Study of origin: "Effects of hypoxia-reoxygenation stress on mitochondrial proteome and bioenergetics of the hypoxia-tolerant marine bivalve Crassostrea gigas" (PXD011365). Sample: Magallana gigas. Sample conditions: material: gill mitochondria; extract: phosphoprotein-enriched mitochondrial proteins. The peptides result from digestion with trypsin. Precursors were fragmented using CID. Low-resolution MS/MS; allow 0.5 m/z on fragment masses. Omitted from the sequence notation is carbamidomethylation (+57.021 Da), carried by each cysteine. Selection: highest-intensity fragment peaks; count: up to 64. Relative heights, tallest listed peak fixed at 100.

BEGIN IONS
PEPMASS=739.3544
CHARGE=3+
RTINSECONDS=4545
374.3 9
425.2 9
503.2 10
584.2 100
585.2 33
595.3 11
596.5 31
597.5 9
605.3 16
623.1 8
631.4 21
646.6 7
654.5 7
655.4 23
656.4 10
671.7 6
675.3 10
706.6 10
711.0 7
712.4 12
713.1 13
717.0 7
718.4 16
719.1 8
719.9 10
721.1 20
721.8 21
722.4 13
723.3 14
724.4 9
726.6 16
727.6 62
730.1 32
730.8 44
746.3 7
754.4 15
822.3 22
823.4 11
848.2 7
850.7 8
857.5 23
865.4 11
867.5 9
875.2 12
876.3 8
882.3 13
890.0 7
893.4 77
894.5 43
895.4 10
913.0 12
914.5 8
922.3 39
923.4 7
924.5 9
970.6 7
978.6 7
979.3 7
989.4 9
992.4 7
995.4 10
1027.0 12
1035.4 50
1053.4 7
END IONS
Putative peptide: HTVVVSMLGSSENEN[+0.9840]GAENIK (almost certain)
Modifications: deamidation on N15
Chemical formula: C91H150N26O36S
Precursor mass error: -0.6 ppm
Matched intensity: 25%
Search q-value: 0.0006
Measured neutral mass: 2215.041 Da
Annotation: {"374.3": "y3", "503.2": "y4", "631.4": "y6", "746.3": "y7", "875.2": "y8", "989.4": "y9", "675.3": "y13²⁺", "754.4": "b7", "867.5": "b8", "924.5": "b9", "822.3": "b16²⁺", "922.3": "b18²⁺", "1035.4": "b20²⁺", "913.0": "b18-H2O²⁺", "605.3": "b6-H2O or b12-H2O²⁺", "857.5": "b17²⁺ or y8-H2O", "876.3": "y8 13C"}